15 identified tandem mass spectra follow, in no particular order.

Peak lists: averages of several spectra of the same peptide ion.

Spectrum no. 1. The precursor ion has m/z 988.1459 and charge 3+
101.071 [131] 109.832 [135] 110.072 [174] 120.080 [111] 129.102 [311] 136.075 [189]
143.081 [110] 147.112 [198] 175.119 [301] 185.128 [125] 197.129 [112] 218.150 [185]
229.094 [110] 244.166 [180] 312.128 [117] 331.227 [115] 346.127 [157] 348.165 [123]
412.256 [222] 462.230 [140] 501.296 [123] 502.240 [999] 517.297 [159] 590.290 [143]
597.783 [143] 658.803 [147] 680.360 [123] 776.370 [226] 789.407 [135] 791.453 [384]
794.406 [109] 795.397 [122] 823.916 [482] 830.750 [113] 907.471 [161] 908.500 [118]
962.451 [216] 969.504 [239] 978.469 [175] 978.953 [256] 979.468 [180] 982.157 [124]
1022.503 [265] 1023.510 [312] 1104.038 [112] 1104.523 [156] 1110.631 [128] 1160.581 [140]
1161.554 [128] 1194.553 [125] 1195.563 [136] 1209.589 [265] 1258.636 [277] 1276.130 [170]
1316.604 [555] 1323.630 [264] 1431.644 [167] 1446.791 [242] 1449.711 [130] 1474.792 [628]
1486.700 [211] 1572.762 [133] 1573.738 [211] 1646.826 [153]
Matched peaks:
m/z 101.071: Q immonium
m/z 110.072: H immonium
m/z 175.119: y1
m/z 197.129: b2-H2O
m/z 462.230: y4
m/z 501.296: b9^2+
m/z 590.290: y5
m/z 658.803: y10^2+
m/z 776.370: y6
m/z 791.453: b7
m/z 823.916: b14^2+
m/z 962.451: y7
m/z 1194.553: y19-H2O^2+
m/z 1316.604: y10
m/z 1431.644: y11
m/z 1646.826: b14
Top hit: LTVSRPHPLWSEQDPEQWWQATDR
Chance of being right: 0.90
Chemical formula: C133H192N38O40
Calculated monoisotopic mass: 2961.4158 Da

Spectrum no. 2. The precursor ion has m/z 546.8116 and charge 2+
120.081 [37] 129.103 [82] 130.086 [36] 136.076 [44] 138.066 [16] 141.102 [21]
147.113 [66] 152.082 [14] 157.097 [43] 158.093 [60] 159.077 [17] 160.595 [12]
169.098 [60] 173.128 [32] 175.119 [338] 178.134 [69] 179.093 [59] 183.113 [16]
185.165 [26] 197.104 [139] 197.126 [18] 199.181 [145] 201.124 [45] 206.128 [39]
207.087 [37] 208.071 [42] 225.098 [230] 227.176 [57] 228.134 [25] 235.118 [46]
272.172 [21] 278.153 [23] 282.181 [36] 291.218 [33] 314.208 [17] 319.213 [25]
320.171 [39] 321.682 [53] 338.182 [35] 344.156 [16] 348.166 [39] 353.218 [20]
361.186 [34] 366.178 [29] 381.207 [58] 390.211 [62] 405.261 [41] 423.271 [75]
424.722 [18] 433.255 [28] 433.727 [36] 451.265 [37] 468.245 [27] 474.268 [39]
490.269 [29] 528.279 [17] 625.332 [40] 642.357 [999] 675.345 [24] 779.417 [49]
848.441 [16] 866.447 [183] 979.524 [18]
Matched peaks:
m/z 141.102: internal PA-CO
m/z 158.093: y1-NH3
m/z 169.098: internal PA
m/z 173.128: internal LS-CO
m/z 175.119: y1
m/z 183.113: internal LS-H2O
m/z 197.104: internal SH-CO
m/z 199.181: a2
m/z 201.124: internal LS
m/z 207.087: internal SH-H2O
m/z 225.098: internal SH
m/z 227.176: b2
m/z 235.118: internal HP
m/z 282.181: internal PAI
m/z 314.208: b3
m/z 320.171: internal LSH-H2O
m/z 321.682: y6^2+
m/z 338.182: internal LSH
m/z 344.156: y3-NH3
m/z 353.218: internal PAIA
m/z 361.186: y3
m/z 381.207: y7-H2O^2+
m/z 390.211: y7^2+
m/z 423.271: a4
m/z 424.722: y8-H2O^2+
m/z 433.255: b4-H2O
m/z 433.727: y8^2+
m/z 451.265: b4
m/z 468.245: internal PAIAD
m/z 474.268: y4
m/z 490.269: y9^2+
m/z 528.279: y5-NH3
m/z 625.332: y6-NH3
m/z 642.357: y6
m/z 779.417: y7
m/z 848.441: y8-H2O
m/z 866.447: y8
m/z 979.524: y9
Top hit: LLSHPAIADR
Chance of being right: 0.99
Chemical formula: C48H81N15O14
Calculated monoisotopic mass: 1091.6087 Da

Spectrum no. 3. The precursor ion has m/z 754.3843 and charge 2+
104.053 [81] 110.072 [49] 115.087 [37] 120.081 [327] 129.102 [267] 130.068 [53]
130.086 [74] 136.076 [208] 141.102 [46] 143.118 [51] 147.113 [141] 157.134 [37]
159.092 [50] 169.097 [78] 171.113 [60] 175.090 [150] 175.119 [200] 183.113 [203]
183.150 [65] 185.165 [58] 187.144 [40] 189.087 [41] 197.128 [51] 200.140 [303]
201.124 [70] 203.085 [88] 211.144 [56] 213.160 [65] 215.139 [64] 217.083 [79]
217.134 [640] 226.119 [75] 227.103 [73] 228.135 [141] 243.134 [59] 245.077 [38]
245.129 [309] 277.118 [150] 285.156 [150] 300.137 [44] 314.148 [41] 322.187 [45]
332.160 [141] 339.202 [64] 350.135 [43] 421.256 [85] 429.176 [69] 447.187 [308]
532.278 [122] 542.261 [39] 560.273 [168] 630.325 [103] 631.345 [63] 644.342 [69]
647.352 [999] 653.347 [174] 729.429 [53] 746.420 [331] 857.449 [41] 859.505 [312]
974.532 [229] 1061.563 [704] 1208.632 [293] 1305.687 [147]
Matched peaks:
m/z 104.053: M immonium
m/z 120.081: F immonium
m/z 141.102: internal AP-CO
m/z 169.097: internal AP
m/z 175.090: a2
m/z 175.119: y1
m/z 185.165: internal LV-CO
m/z 197.128: internal VP
m/z 203.085: b2
m/z 213.160: internal LV
m/z 217.134: internal PF-CO
m/z 227.103: internal PE
m/z 245.129: internal PF
m/z 300.137: b3
m/z 314.148: internal PFS-H2O
m/z 322.187: y2
m/z 332.160: internal PFS
m/z 350.135: internal FSD
m/z 421.256: y3
m/z 447.187: internal PFSD
m/z 560.273: internal PFSDL
m/z 630.325: y5-NH3
m/z 644.342: y11-H2O^2+
m/z 647.352: y5
m/z 653.347: y11^2+
m/z 746.420: y6
m/z 859.505: y7
m/z 974.532: y8
m/z 1061.563: y9
m/z 1208.632: y10
m/z 1305.687: y11
Top hit: MAPFSDLVPEVFR
Chance of being right: 0.99
Chemical formula: C70H106N16O19S
Calculated monoisotopic mass: 1506.7541 Da

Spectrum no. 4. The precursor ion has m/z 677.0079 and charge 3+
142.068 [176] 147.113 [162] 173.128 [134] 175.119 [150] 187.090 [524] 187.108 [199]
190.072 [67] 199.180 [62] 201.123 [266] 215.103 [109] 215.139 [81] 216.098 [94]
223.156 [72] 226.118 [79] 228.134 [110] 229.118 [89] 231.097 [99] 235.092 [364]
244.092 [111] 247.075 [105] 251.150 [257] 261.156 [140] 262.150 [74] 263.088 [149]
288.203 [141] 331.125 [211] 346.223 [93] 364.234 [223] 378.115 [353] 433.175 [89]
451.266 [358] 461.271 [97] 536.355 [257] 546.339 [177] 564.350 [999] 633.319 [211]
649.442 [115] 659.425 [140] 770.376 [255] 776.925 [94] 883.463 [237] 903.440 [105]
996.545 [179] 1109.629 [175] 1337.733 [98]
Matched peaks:
m/z 147.113: y1
m/z 235.092: a2
m/z 261.156: y2
m/z 263.088: b2
m/z 331.125: internal SQD
m/z 364.234: internal IIH
m/z 378.115: b3
m/z 433.175: internal MDVS
m/z 461.271: y4
m/z 633.319: y6
m/z 770.376: y7
m/z 776.925: y14^2+
m/z 883.463: y8
m/z 996.545: y9
m/z 1109.629: y10
m/z 1337.733: y12
Top hit: MMDVSQDILIIHGDSINK
Chance of being right: 0.99
Chemical formula: C86H145N23O29S2
Calculated monoisotopic mass: 2028.0020 Da

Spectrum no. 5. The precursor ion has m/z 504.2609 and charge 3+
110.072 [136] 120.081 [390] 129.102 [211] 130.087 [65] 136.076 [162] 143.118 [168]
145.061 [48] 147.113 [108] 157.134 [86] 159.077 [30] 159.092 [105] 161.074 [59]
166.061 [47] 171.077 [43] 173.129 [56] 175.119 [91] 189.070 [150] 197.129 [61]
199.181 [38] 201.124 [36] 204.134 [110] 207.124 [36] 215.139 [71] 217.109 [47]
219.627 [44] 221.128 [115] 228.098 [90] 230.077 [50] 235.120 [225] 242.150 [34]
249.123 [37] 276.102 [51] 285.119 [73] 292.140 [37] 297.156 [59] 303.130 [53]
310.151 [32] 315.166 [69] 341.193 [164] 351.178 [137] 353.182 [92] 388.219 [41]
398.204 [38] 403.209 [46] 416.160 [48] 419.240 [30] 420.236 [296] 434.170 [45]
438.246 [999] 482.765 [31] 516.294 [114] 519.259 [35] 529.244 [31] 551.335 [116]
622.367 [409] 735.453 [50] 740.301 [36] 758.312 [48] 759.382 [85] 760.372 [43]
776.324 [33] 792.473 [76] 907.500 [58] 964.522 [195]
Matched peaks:
m/z 110.072: H immonium
m/z 129.102: y1-H2O
m/z 130.087: y1-NH3
m/z 145.061: internal GS
m/z 147.113: y1
m/z 159.077: internal TG
m/z 161.074: a2
m/z 189.070: b2
m/z 204.134: y2
m/z 207.124: internal PH-CO
m/z 219.627: y4^2+
m/z 230.077: internal GN[Deamidated]G
m/z 235.120: internal PH
m/z 242.150: internal GIA
m/z 276.102: b3
m/z 292.140: internal PHG
m/z 303.130: internal GSTG
m/z 341.193: y3
m/z 416.160: b5-H2O
m/z 419.240: internal AIPH
m/z 420.236: y4-H2O
m/z 434.170: b5
m/z 438.246: y4
m/z 482.765: y10^2+
m/z 529.244: b6-H2O
m/z 551.335: y5
m/z 622.367: y6
m/z 735.453: y7
m/z 758.312: b9-H2O
m/z 776.324: b9
m/z 792.473: y8
m/z 907.500: y9
m/z 964.522: y10
Top hit: MGSTGIGN[Deamidated]GIAIPHGK
Chance of being right: 0.99
Chemical formula: C64H107N19O21S
Calculated monoisotopic mass: 1509.7610 Da

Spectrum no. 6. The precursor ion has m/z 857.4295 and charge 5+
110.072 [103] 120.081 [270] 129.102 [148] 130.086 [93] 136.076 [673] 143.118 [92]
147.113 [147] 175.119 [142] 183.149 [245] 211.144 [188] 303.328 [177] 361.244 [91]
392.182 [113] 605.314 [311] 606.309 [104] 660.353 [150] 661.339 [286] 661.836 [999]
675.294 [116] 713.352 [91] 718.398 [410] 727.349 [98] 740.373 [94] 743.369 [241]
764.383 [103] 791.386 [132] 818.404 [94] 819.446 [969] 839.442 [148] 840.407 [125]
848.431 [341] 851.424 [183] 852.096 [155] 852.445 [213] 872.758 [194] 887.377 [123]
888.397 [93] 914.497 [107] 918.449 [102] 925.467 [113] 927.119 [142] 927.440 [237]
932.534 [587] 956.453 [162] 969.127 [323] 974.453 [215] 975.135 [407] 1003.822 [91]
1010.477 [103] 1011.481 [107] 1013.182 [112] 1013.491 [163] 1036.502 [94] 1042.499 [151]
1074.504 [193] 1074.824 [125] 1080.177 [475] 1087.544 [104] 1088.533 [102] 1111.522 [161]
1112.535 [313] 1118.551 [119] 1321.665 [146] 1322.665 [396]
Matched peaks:
m/z 110.072: H immonium
m/z 129.102: y1-H2O
m/z 130.086: y1-NH3
m/z 136.076: Y immonium
m/z 147.113: y1
m/z 183.149: a2
m/z 211.144: b2
m/z 361.244: y3
m/z 605.314: y5
m/z 606.309: y5 13C
m/z 661.339: internal PDPITH
m/z 675.294: b6
m/z 718.398: y6
m/z 740.373: b20^3+
m/z 818.404: b22^3+
m/z 819.446: y7
m/z 872.758: b23^3+
m/z 887.377: b8
m/z 927.119: b24^3+
m/z 927.440: b24^3+ 13C
m/z 932.534: y8
m/z 975.135: b26^3+
m/z 1080.177: b29^3+
Top hit: LPYGDEPDPITHLQTVAPHHAYYYSGISDILTLDETIK
Chance of being right: 0.90
Chemical formula: C196H292N46O62
Calculated monoisotopic mass: 4282.1110 Da

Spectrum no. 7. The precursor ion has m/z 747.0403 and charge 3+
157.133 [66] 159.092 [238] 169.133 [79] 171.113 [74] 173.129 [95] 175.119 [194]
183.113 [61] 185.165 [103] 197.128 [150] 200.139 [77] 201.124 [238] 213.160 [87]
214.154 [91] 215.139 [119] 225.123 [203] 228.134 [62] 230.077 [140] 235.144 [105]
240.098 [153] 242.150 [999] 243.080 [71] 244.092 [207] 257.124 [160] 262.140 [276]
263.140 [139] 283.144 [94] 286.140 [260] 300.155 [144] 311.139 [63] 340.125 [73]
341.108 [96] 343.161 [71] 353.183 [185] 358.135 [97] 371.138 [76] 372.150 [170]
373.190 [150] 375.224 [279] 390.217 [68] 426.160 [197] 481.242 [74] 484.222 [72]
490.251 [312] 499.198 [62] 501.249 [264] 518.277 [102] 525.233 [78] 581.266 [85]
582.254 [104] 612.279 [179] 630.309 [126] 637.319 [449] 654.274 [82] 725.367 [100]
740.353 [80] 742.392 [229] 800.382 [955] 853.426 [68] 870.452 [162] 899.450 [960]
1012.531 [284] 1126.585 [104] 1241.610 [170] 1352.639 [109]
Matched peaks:
m/z 185.165: internal IV-CO
m/z 200.139: internal NI-CO
m/z 213.160: internal IV
m/z 214.154: a2
m/z 225.123: b2-NH3
m/z 228.134: internal NI
m/z 230.077: internal N[Deamidated]N
m/z 235.144: internal VY-CO
m/z 242.150: b2
m/z 244.092: internal QN[Deamidated]
m/z 257.124: internal QQ
m/z 262.140: y2
m/z 263.140: internal VY
m/z 283.144: internal YF-CO
m/z 311.139: internal YF
m/z 343.161: internal N[Deamidated]NI
m/z 358.135: internal QN[Deamidated]N
m/z 372.150: internal QQN[Deamidated]
m/z 373.190: b3
m/z 375.224: y3
m/z 426.160: internal YFD
m/z 484.222: b4-NH3
m/z 490.251: y4
m/z 501.249: b4
m/z 525.233: internal VYFD
m/z 612.279: b5-NH3
m/z 637.319: y5
m/z 725.367: b6-NH3
m/z 740.353: y12-H2O^2+
m/z 742.392: b6
m/z 800.382: y6
m/z 853.426: b7-NH3
m/z 870.452: b7
m/z 899.450: y7
m/z 1012.531: y8
m/z 1126.585: y9
m/z 1241.610: y10
m/z 1352.639: y11-NH3
Top hit: LQMQQLQQN[Deamidated]NIVYFDLDK
Chance of being right: 0.85
Alternatives: LQMQQLQQNN[Deamidated]IVYFDLDK - 0.15
The fragments leave the site open.
Chemical formula: C99H155N25O32S
Calculated monoisotopic mass: 2238.0991 Da

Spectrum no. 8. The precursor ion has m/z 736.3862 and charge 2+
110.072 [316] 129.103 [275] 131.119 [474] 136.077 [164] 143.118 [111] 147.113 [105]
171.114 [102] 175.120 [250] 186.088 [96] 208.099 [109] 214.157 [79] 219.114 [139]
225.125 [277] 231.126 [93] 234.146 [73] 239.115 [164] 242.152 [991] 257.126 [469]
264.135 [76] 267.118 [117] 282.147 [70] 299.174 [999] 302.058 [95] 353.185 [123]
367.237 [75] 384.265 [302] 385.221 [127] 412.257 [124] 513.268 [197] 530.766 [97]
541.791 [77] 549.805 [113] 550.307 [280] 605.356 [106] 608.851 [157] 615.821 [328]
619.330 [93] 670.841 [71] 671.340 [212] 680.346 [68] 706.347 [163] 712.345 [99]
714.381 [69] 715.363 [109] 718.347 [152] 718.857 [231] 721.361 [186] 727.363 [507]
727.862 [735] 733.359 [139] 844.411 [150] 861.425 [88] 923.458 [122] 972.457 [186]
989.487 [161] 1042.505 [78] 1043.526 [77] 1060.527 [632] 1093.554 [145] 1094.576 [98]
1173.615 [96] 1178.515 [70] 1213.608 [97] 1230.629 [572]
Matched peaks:
m/z 110.072: H immonium
m/z 143.118: internal GI-CO
m/z 171.114: internal GI
m/z 186.088: internal QG
m/z 214.157: a2
m/z 225.125: b2-NH3
m/z 239.115: y2-H2O
m/z 242.152: b2
m/z 257.126: y2
m/z 282.147: b3-NH3
m/z 299.174: b3
m/z 384.265: a4
m/z 385.221: y3
m/z 412.257: b4
m/z 530.766: y9^2+
m/z 615.821: y11^2+
m/z 619.330: y5
m/z 670.841: y12-H2O^2+
m/z 671.340: y12-NH3^2+
m/z 715.363: y6-H2O
m/z 733.359: y6
m/z 844.411: y7-NH3
m/z 861.425: y7
m/z 923.458: b9-NH3
m/z 972.457: y8-NH3
m/z 989.487: y8
m/z 1042.505: y9-H2O
m/z 1060.527: y9
m/z 1173.615: y10
m/z 1213.608: y11-NH3
m/z 1230.629: y11
Top hit: LQGIAQQNSFKHT
Chance of being right: 0.99
Chemical formula: C64H102N20O20
Calculated monoisotopic mass: 1470.7579 Da

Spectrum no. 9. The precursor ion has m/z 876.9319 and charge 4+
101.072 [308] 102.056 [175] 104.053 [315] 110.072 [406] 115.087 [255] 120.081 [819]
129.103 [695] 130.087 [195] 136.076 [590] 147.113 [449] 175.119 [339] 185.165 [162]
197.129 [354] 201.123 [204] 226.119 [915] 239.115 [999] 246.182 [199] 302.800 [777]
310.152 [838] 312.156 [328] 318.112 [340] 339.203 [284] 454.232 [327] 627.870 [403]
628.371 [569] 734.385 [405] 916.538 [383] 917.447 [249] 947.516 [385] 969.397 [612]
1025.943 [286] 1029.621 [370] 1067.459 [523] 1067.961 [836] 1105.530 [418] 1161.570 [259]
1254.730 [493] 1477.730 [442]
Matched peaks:
m/z 101.072: Q immonium
m/z 102.056: E immonium
m/z 104.053: M immonium
m/z 110.072: H immonium
m/z 120.081: F immonium
m/z 129.103: y1-H2O
m/z 130.087: y1-NH3
m/z 147.113: y1
m/z 246.182: y2
m/z 318.112: b3
m/z 339.203: internal PQI
m/z 454.232: internal PQID
m/z 627.870: y11^2+
m/z 628.371: y11^2+ 13C
m/z 916.538: y8
m/z 969.397: b17^2+
m/z 1025.943: b18^2+
m/z 1029.621: y9
m/z 1067.459: b19-H2O^2+
m/z 1067.961: b19-H2O^2+ 13C
m/z 1254.730: y11
Top hit: MGELMAESHASMRDDFEITVPQIDTLVEIVK
Chance of being right: 0.90
Chemical formula: C151H246N38O51S3
Calculated monoisotopic mass: 3503.6986 Da

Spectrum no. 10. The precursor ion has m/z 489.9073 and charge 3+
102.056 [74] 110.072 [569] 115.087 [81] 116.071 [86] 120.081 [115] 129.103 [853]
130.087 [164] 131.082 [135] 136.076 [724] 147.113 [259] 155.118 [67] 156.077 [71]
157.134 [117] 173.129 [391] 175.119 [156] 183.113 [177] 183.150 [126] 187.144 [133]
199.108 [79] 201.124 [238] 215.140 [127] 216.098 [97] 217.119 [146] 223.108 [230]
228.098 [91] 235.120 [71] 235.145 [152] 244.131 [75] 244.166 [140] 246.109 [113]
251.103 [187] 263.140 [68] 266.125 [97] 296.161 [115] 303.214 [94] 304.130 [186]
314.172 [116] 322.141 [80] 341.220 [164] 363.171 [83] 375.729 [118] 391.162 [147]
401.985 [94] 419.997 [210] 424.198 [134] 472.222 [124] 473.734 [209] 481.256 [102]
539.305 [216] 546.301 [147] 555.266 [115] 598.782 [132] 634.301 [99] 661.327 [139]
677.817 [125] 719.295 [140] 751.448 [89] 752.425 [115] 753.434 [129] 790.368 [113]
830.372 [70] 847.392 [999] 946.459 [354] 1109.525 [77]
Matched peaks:
m/z 102.056: E immonium
m/z 129.103: y1-H2O
m/z 130.087: y1-NH3
m/z 136.076: Y immonium
m/z 147.113: y1
m/z 173.129: a2
m/z 183.113: b2-H2O
m/z 201.124: b2
m/z 223.108: internal SY-CO
m/z 228.098: internal SAS-H2O
m/z 235.145: internal YV-CO
m/z 244.166: a3
m/z 246.109: internal SAS
m/z 251.103: internal SY
m/z 263.140: internal YV
m/z 303.214: y2
m/z 304.130: internal ASY-H2O
m/z 322.141: internal ASY
m/z 424.198: y7^2+
m/z 473.734: y8^2+
m/z 546.301: y4
m/z 555.266: y9^2+
m/z 598.782: y10^2+
m/z 634.301: y11^2+
m/z 661.327: y5
m/z 677.817: y12^2+
m/z 790.368: y6
m/z 830.372: y7-NH3
m/z 847.392: y7
m/z 946.459: y8
m/z 1109.525: y9
Top hit: LSASYVGEDNERK
Chance of being right: 0.99
Chemical formula: C61H98N18O24
Calculated monoisotopic mass: 1466.7001 Da

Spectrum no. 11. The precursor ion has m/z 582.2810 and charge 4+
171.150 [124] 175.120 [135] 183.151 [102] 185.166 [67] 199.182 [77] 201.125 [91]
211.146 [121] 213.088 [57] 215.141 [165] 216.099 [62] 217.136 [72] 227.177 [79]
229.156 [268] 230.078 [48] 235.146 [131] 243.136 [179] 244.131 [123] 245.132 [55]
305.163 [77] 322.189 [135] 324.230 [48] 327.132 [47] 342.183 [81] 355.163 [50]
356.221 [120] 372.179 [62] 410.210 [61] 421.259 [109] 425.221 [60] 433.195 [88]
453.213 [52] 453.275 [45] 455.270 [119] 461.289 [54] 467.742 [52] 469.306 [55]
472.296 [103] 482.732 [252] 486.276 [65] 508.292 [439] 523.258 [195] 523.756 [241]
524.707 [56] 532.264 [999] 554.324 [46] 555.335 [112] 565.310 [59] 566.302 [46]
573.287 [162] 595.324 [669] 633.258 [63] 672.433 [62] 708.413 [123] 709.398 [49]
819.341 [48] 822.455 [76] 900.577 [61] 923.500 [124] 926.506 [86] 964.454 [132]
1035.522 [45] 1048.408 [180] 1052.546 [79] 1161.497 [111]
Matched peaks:
m/z 175.120: y1
m/z 305.163: y2-NH3
m/z 322.189: y2
m/z 356.221: internal IIE
m/z 421.259: y3
m/z 508.292: y4
m/z 524.707: b8^2+
m/z 595.324: y5
m/z 633.258: b5
m/z 708.413: y6
m/z 819.341: b6
m/z 822.455: y7
m/z 923.500: y8
m/z 1035.522: y9-NH3
m/z 1048.408: b8
m/z 1052.546: y9
m/z 1161.497: b9
Top hit: MKDEEWNDIIETNLSSVFR
Chance of being right: 0.99
Chemical formula: C101H156N26O35S
Calculated monoisotopic mass: 2325.0947 Da

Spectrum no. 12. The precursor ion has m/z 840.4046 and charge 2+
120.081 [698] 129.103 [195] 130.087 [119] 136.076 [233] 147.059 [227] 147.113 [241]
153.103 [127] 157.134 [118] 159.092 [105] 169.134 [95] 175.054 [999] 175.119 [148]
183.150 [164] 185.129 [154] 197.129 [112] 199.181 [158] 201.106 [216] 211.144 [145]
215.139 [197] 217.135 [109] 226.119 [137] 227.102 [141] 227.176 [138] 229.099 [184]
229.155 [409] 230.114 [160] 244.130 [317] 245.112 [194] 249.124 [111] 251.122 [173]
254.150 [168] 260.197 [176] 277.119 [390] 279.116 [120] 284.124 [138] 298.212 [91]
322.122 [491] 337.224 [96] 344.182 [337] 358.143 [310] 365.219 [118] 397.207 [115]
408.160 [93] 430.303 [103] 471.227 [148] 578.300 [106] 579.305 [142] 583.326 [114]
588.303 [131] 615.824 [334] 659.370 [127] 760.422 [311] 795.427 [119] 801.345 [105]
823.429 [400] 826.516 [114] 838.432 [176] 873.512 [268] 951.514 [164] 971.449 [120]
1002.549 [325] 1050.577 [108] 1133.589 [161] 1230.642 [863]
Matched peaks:
m/z 120.081: F immonium
m/z 129.103: y1-H2O
m/z 130.087: y1-NH3
m/z 147.113: y1
m/z 260.197: y2
m/z 344.182: internal ELT
m/z 358.143: internal EPM
m/z 430.303: y4
m/z 471.227: internal PMEL
m/z 615.824: y11^2+
m/z 659.370: y6
m/z 760.422: y7
m/z 873.512: y8
m/z 1002.549: y9
m/z 1133.589: y10
m/z 1230.642: y11
Top hit: [Acetyl]-MFEPMELTNDAVIK
Chance of being right: 0.99
Chemical formula: C74H118N16O24S2
Calculated monoisotopic mass: 1678.7946 Da

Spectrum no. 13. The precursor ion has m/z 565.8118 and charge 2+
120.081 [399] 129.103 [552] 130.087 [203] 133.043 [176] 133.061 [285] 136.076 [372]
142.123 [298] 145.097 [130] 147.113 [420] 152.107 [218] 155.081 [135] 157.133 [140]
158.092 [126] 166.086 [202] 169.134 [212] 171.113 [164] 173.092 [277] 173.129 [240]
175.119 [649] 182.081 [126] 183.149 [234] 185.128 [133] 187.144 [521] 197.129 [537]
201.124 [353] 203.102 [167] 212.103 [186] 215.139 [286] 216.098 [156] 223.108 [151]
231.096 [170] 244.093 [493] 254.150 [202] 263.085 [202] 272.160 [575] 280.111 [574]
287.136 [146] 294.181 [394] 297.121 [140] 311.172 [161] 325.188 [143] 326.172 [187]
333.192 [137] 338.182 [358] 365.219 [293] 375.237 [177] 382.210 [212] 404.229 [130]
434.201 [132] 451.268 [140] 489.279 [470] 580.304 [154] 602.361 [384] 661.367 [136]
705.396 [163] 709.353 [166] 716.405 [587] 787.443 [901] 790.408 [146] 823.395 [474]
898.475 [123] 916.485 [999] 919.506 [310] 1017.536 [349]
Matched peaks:
m/z 158.092: y1-NH3
m/z 175.119: y1
m/z 187.144: a2
m/z 197.129: b2-H2O
m/z 215.139: b2
m/z 326.172: b3-H2O
m/z 375.237: y3
m/z 489.279: y4
m/z 602.361: y5
m/z 716.405: y6
m/z 787.443: y7
m/z 898.475: y8-H2O
m/z 916.485: y8
m/z 1017.536: y9
Top hit: LTEANLNSLR
Chance of being right: 0.99
Chemical formula: C47H83N15O17
Calculated monoisotopic mass: 1129.6091 Da

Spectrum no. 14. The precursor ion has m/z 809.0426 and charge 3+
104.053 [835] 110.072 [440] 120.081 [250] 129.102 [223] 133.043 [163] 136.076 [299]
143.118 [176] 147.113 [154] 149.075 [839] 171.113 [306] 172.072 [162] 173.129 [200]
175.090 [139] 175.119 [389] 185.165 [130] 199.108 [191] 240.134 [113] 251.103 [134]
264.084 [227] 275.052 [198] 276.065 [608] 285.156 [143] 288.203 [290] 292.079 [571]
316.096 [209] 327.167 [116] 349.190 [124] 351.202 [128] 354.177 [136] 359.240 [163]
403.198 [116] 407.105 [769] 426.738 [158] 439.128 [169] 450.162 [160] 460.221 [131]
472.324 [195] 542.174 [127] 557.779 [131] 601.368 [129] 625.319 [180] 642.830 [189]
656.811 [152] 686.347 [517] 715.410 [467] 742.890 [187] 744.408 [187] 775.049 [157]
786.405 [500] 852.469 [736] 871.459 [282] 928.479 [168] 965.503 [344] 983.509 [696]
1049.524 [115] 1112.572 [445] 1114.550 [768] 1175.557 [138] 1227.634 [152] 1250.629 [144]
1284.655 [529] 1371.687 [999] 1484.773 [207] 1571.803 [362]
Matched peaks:
m/z 104.053: M immonium
m/z 110.072: H immonium
m/z 133.043: C(cam) immonium
m/z 136.076: Y immonium
m/z 143.118: internal GL-CO
m/z 171.113: internal GL
m/z 172.072: internal NG
m/z 175.119: y1
m/z 264.084: a2
m/z 276.065: internal C[Carbamidomethyl]D
m/z 285.156: internal NGL
m/z 288.203: y2
m/z 292.079: b2
m/z 359.240: y3
m/z 407.105: b3
m/z 426.738: y7^2+
m/z 439.128: internal C[Carbamidomethyl]DY
m/z 450.162: internal DYNG
m/z 472.324: y4
m/z 557.779: y9^2+
m/z 601.368: y5
m/z 642.830: y11^2+
m/z 686.347: y12^2+
m/z 715.410: y6
m/z 742.890: y13^2+
m/z 786.405: y14^2+
m/z 852.469: y7
m/z 871.459: y16^2+
m/z 928.479: y17^2+
m/z 965.503: y8-H2O
m/z 983.509: y8
m/z 1114.550: y9
m/z 1227.634: y10
m/z 1284.655: y11
m/z 1371.687: y12
m/z 1484.773: y13
m/z 1571.803: y14
Top hit: MC[Carbamidomethyl]DYNGLSISGLMMHNELALR
Chance of being right: 0.99
Chemical formula: C101H165N29O32S4
Calculated monoisotopic mass: 2424.1058 Da

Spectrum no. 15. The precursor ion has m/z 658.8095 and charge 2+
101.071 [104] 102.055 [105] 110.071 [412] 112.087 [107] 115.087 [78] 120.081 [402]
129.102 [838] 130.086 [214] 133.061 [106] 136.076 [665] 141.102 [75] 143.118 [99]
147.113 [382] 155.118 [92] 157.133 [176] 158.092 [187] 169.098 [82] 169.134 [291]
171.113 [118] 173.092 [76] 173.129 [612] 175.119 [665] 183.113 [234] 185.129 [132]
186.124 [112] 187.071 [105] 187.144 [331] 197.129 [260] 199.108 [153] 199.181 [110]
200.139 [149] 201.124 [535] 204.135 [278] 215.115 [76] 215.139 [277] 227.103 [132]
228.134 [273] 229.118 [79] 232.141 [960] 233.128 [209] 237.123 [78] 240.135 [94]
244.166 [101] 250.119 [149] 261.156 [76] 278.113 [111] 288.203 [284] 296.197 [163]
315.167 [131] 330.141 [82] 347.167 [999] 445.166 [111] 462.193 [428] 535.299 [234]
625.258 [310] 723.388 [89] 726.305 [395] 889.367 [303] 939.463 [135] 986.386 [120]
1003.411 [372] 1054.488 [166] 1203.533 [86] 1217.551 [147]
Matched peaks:
m/z 112.087: R-NH3 immonium
m/z 136.076: Y immonium
m/z 158.092: y1-NH3
m/z 173.129: a2
m/z 175.119: y1
m/z 183.113: b2-H2O
m/z 200.139: internal IN-CO
m/z 201.124: b2
m/z 215.115: y2-NH3
m/z 228.134: internal IN
m/z 232.141: y2
m/z 250.119: internal NY-CO
m/z 278.113: internal NY
m/z 296.197: b3-H2O
m/z 315.167: internal SIN
m/z 330.141: y3-NH3
m/z 347.167: y3
m/z 445.166: y4-NH3
m/z 462.193: y4
m/z 625.258: y5
m/z 726.305: y6
m/z 889.367: y7
m/z 986.386: y8-NH3
m/z 1003.411: y8
m/z 1203.533: y10
Top hit: LSINYTYN[Deamidated]DGR
Chance of being right: 0.99
Chemical formula: C57H85N15O21
Calculated monoisotopic mass: 1315.6044 Da

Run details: The material is from Escherichia coli. The technique used to fragment the peptides was HCD.